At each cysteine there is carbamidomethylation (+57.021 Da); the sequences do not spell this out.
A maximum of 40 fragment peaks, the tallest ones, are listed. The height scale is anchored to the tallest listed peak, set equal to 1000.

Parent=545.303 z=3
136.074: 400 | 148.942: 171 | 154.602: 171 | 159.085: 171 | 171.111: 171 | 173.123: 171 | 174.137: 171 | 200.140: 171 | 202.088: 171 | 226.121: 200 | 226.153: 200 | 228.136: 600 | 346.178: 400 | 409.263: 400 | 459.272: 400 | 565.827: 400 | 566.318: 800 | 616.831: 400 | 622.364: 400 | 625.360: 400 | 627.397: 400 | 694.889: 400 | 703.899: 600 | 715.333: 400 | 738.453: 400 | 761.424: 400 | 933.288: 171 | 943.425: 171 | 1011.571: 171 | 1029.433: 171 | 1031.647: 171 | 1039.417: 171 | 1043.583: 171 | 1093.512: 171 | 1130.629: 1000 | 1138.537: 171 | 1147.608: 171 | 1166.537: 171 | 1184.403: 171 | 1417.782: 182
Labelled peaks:
136.074	imm Y
200.140	a2
228.136	b2
565.827	y10^2
622.364	y11^2
625.360	y5
694.889	y12-H2O^2
703.899	y12^2
738.453	y6
1043.583	y9
1130.629	y10
Likeliest peptide: LNYLSGTFLEHVLK
Conf.: 90%
Modified residues: none
Chemical formula: C77H120N18O21
Theoretical neutral mass: 1632.8875 Da
Matched intensity: 41%
Order not shown by the fragments: L1-N2, G6-F8, E10-K14

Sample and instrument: The sample: organism: Schwanniomyces etchellsii; strain: CECT 11406; material: yeast cells. Digestion: trypsin. Instrument used: TripleTOF 6600+.